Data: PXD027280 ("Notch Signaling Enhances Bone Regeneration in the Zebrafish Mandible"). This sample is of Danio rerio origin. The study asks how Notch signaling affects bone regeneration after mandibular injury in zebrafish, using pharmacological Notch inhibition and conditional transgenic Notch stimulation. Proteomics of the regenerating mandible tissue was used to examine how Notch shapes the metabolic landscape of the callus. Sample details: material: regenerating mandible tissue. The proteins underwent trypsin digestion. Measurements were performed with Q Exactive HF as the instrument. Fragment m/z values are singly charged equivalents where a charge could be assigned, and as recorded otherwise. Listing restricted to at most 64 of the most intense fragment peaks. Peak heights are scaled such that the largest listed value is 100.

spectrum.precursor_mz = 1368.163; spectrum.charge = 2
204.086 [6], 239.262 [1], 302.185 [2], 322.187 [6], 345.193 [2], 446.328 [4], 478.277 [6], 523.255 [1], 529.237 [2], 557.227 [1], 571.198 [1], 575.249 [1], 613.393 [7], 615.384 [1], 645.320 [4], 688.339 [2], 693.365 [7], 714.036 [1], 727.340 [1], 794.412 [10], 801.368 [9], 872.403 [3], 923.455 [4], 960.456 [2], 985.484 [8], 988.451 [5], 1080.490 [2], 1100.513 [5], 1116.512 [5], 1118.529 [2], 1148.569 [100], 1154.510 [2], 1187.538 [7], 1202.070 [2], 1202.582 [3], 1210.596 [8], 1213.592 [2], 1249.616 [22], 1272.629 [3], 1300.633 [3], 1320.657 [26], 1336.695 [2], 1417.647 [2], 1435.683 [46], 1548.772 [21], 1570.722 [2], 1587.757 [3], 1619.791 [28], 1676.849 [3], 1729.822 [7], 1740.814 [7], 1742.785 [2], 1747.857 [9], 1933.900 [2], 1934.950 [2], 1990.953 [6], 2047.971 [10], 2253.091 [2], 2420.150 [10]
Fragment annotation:
ion	m/z
y2	322.187
y4	478.277
y6	693.365
y7	794.412
y8	923.455
y10	1148.569
y11	1249.616
y12	1320.657
y13	1435.683
y14	1548.772
y15	1619.791
y16	1747.857
y18	1990.953
y19	2047.971
y23	2420.150
y23 2+	1210.596
b7	688.339
b10	988.451
b11	1116.512
b12	1187.538
b13	1300.633
b16	1587.757
y13-H2O	1417.647
y16-H2O	1729.822
y23-NH3 2+	1202.070
b6-H2O	523.255
b8-H2O	727.340
b16-NH3	1570.722
a10	960.456
a13	1272.629
y23-NH3 2+ 13C	1202.582
Shortlist:
  SDLPAGFGGWQAIDATPQETSQGVFR	99%
Mods: none
Intensity explained: 81%
Source protein: Protein-glutamine gamma-glutamyltransferase K (tgm1l3, A0AC58IMK2)
Taxon: Danio rerio
Observed mass: 2734.311 Da
Order taken from the database: S1-L3, P4-F7, G9-W10, P17-Q18, S21-Q22, G23-V24, F25-R26